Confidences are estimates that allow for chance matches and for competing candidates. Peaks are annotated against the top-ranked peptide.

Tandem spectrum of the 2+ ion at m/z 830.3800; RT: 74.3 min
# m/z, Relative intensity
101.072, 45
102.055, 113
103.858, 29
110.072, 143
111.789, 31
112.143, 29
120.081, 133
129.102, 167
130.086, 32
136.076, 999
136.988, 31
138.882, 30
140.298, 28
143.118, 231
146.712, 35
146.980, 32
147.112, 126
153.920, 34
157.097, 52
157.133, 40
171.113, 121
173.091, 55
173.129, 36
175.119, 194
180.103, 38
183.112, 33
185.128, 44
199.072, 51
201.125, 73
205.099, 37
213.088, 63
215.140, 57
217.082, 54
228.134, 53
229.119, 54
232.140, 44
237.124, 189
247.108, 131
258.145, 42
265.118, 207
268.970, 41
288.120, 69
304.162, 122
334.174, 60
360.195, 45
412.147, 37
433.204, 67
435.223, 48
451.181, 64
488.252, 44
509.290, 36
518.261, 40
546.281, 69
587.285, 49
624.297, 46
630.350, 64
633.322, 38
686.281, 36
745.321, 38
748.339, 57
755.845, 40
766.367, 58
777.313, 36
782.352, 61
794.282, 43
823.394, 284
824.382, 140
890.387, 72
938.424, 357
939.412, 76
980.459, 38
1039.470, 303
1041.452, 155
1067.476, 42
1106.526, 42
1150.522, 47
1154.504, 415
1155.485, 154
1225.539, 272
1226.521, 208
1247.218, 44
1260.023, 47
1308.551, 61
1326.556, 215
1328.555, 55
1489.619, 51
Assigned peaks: 175.119 y1 +R, 304.162 y2 +E, 433.204 y3 +E, 546.281 y4 +I, 766.367 y6 +GY, 823.394 y7 +G, 938.424 y8 +D, 1039.470 y9 +T, 1154.504 y10 +D, 1225.539 y11 +A, 1326.556 y12 +T, 1489.619 y13 +Y, 745.321 y13²⁺, 171.113 b2 +GI, 334.174 b3 +Y, 435.223 b4 +T, 1308.551 y12-H2O, 488.252 b5-H2O, 143.118 a2, 173.091 int TA, 199.072 int DT-H2O, 217.082 int DT, 237.124 int YT-CO, 247.108 int YT-H2O, 265.118 int YT, 288.120 int TAD, 451.181 int YTAD, 102.055 imm. E, 136.076 imm. Y
Match: GIYTADTDGGYIEER
Confidence: 99%
Modifications: none | Elemental formula: C71H106N18O28 | Theoretical neutral mass: 1658.7424 Da | Precursor error: +1.8 ppm | Bond coverage: 12 of 14 | Protein match: Protein disulfide-isomerase TMX3 (TMX3, Q96JJ7) | Position in protein: 395-409 | Measured neutral mass: 1658.745 Da

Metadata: Species: Homo sapiens. Conditions of this sample: material: formalin-fixed paraffin-embedded tumor tissue; clinical group: diffuse large B-cell lymphoma; mixed: patient tumor and super-SILAC cell line standard; extract: tryptic peptides, strong anion exchange fractionation. The spectra were recorded with HCD fragmentation.